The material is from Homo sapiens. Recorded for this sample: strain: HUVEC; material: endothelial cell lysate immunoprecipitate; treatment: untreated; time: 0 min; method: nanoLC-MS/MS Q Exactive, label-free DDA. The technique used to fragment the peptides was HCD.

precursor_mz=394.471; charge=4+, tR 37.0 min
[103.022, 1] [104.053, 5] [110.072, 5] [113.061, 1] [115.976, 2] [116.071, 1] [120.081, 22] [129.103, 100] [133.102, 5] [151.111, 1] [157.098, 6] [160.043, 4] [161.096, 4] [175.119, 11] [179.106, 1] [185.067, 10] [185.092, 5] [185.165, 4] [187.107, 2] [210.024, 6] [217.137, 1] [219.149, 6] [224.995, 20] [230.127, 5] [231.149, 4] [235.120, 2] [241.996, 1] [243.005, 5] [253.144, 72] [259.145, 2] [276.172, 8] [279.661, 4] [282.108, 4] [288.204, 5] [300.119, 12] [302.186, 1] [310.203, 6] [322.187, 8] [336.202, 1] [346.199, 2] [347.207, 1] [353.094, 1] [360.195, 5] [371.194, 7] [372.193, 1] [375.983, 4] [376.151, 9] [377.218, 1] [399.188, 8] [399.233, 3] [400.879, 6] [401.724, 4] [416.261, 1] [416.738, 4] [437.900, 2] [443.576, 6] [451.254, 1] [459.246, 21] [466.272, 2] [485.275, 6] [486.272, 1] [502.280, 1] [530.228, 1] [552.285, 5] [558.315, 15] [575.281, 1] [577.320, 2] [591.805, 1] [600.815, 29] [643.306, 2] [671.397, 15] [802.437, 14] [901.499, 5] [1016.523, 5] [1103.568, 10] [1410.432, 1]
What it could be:
- VFKPSDVMLVHFR (confidence 99%)
Modifications: none | Molecular formula: C74H115N19O17S | Taxon: Homo sapiens | Observed mass: 1573.855 Da
Fragment ions: 600.82 -> y10^2 | 120.08 -> immonium F | 459.25 -> y3 | 671.40 -> y5 | 558.32 -> y4 | 802.44 -> y6 | 300.12 -> int. PSD | 175.12 -> y1 | 1103.57 -> y9 | 399.19 -> int. PSDV | 322.19 -> y2 | 400.88 -> y10^3 | 219.15 -> a2 | 443.58 -> y11^3 | 552.29 -> y9^2 | 1016.52 -> y8 | 230.13 -> y3^2 | 110.07 -> immonium H | 901.50 -> y7 | 104.05 -> immonium M | 282.11 -> int. PSD-H2O | 401.72 -> y6^2 | 279.66 -> y4^2 | 530.23 -> int. PSDVM | 336.20 -> y5^2 | 451.25 -> y7^2 | 591.81 -> y10-H2O^2